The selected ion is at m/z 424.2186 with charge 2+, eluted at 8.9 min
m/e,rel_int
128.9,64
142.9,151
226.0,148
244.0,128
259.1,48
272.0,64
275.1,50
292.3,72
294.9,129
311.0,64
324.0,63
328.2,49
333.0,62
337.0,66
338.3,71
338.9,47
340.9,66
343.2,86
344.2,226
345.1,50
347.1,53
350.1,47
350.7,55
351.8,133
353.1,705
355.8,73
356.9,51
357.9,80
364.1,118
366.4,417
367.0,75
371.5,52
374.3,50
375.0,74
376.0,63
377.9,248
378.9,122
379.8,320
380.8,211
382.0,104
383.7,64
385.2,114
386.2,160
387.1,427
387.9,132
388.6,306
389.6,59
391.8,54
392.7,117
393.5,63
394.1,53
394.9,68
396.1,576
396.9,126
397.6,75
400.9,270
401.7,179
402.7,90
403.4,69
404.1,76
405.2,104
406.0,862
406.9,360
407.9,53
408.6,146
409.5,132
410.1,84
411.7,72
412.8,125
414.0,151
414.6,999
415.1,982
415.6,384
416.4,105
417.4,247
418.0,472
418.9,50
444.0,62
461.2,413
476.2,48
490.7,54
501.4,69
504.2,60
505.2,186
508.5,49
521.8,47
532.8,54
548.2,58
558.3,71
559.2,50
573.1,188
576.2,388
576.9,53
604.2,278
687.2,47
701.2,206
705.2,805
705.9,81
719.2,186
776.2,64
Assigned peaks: 415.1: prec-18^2+, 705.2: y5, 353.1: y5^2+, 387.1: b4, 461.2: y3, 576.2: y4, 388.6: y6^2+, 701.2: b6, 573.1: b5, 142.9: b2, 387.9: b4 M+1, 244.0: a3, 558.3: y4-18, 272.0: b3, 776.2: y6, 275.1: y2, 687.2: y5-18
Interpretation: AAEDWKK (confident)
Modified residues: none
Theoretical neutral mass: 846.4236 Da
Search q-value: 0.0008
Observed mass: 846.423 Da
Residues the ladder does not order: none

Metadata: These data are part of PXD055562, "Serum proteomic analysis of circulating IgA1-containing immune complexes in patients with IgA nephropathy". This one is from Homo sapiens. Protease used: trypsin. Acquired on LTQ Orbitrap Velos. Fragment tolerance: 0.5 m/z.